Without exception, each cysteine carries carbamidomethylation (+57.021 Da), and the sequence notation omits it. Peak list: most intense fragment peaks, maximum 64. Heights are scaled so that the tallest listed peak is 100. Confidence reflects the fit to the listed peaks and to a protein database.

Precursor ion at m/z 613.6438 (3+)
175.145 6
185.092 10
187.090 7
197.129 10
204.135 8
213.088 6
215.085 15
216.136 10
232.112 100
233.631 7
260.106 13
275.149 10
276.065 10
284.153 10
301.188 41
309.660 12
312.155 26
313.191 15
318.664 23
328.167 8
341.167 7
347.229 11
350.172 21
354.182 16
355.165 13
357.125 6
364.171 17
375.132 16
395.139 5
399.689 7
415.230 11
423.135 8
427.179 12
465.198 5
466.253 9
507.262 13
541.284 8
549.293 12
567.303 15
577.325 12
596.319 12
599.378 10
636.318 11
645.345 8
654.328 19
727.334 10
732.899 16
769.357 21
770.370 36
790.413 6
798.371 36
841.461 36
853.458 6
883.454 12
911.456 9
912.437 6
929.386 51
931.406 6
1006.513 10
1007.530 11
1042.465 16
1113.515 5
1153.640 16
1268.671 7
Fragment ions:
y2 204.135
a2 232.112
b2 260.106
y3 301.188
int(VDP) 312.155
int(PVM) 328.167
b3-H2O 357.125
b3 375.132
y4 415.230
int(PVMVN) 541.284
y11^2+ 577.325
y6 645.345
y14^2+ 732.899
y15^2+ 790.413
y8 841.461
y11 1153.640
y12 1268.671
Top candidate: CVDPVDPSKPVMVNPGK
Confidence in the match: high
Theoretical neutral mass: 1837.9066 Da
Cleavages seen: 9 of 16
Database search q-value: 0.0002
Neutral mass: 1837.910 Da
Order not fixed by the main ion series: C1-V2, P4-V5, P7-K9, P10-V11, M12-V13, G16-K17
Looks chimeric with: RHTATCALCDFCSLK (3+), giving y3 347.229, b4 466.253, y4 507.262, b5 567.303, y5 654.328, b6 727.334, y6 769.357, b7 798.371, b8 911.456, y7 929.386, y8 1042.465, y9 1113.515

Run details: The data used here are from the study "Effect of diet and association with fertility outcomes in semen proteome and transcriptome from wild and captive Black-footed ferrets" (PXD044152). The sample originates from Mustela nigripes. Digestion protease: trypsin.